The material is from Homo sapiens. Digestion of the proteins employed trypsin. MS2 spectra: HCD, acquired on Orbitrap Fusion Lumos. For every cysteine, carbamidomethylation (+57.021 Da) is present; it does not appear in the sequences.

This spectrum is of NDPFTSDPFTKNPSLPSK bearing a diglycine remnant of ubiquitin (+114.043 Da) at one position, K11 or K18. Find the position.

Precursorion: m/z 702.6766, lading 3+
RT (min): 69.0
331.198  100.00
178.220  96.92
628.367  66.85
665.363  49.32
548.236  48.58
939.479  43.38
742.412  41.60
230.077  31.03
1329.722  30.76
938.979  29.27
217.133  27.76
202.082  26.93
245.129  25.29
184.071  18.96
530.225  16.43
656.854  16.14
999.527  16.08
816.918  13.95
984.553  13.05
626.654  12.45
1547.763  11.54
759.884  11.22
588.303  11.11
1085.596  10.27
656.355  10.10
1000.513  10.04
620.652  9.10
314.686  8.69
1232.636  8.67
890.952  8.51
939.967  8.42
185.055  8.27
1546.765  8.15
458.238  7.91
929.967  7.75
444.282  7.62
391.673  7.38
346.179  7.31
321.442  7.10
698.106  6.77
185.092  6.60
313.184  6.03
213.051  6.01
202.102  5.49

Result: site K11, NDPFTSDPFTK[GG]NPSLPSK. The observation of y_6²⁺ at 314.686, y_3 at 331.198 and y_6 at 628.367 is consistent with K11 and inconsistent with K18.

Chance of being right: 0.99
Peak assignments: 185.092 -> internal PS, 202.082 -> a_2, 213.051 -> b_2-NH3, 217.133 -> internal PF-CO, 230.077 -> b_2, 245.129 -> internal PF, 313.184 -> y_3-H2O, 314.686 -> y_6²⁺, 331.198 -> y_3, 346.179 -> internal PFT, 444.282 -> y_4, 458.238 -> internal TK[GG]N, 548.236 -> internal PFTSD, 628.367 -> y_6, 656.355 -> y_11-H2O²⁺, 656.854 -> y_11-NH3²⁺, 665.363 -> y_11²⁺, 742.412 -> y_7, 816.918 -> y_14²⁺, 929.967 -> y_16-H2O²⁺, 938.979 -> y_16²⁺, 939.479 -> y_16²⁺ iso1, 984.553 -> y_8, 1085.596 -> y_9, 1329.722 -> y_11